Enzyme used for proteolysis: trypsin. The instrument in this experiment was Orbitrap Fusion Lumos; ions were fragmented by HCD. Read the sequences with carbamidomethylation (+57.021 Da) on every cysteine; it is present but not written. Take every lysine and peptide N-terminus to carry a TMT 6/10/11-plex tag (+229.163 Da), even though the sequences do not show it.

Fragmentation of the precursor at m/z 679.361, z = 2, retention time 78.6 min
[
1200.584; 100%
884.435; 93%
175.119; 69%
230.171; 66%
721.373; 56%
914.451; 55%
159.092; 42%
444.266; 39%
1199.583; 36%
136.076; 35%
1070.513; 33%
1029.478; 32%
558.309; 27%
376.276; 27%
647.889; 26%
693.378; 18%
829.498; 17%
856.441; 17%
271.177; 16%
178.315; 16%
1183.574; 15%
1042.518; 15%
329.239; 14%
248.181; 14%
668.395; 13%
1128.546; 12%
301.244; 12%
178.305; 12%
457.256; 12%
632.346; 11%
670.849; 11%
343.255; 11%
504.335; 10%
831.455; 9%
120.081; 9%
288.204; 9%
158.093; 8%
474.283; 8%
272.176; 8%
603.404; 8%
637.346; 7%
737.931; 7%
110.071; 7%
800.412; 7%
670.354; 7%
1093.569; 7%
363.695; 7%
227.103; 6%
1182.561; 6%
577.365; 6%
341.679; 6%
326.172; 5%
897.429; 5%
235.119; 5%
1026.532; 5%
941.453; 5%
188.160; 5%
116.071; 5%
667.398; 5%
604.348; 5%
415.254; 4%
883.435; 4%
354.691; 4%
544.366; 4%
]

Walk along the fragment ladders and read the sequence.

The 2+ precursor ion, m/z 679.361, has neutral mass 1356.707 Da.

Starting from water plus a proton (19.018), the y series reads from the C-terminus:
y1 175.119: +156.101 = R
y2 288.204: +113.085 = L/I
y3 474.283: +186.079 = W
y4 637.346: +163.063 = Y
y5 800.412: +163.066 = Y
y6 914.451: +114.039 = N
y7 1029.478: +115.027 = D
MH+ exceeds the last y ion by 328.24, corresponding to V with the terminal +229.16

The b series goes from the N-terminus, and its starting value is a proton (1.007):
b1 329.239: +328.232 = V with the terminal +229.16
b2 444.266: +115.027 = D
b3 558.309: +114.043 = N
b4 721.373: +163.064 = Y
b5 884.435: +163.062 = Y
b6 1070.513: +186.078 = W
The whole peptide (MH+ - H2O) lies 269.19 above the last b ion, matching a gap (could be L/I + R, in either order)

The matched peptide reads VDNYYWLR and has a calculated mass of 1356.703 Da. The ladders do not distinguish L from I.

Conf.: very strong
Fragment matches: 136.076: imm(Y), 158.093: y1-NH3, 159.092: imm(W), 175.119: y1, 230.171: intact tag, 271.177: y2-NH3, 288.204: y2, 301.244: a1, 329.239: b1, 444.266: b2, 457.256: y3-NH3, 474.283: y3, 558.309: b3, 637.346: y4, 670.354: parent-H2O++, 670.849: parent-NH3++, 693.378: a4, 721.373: b4, 800.412: y5, 856.441: a5, 884.435: b5, 897.429: y6-NH3, 914.451: y6, 1029.478: y7, 1042.518: a6, 1070.513: b6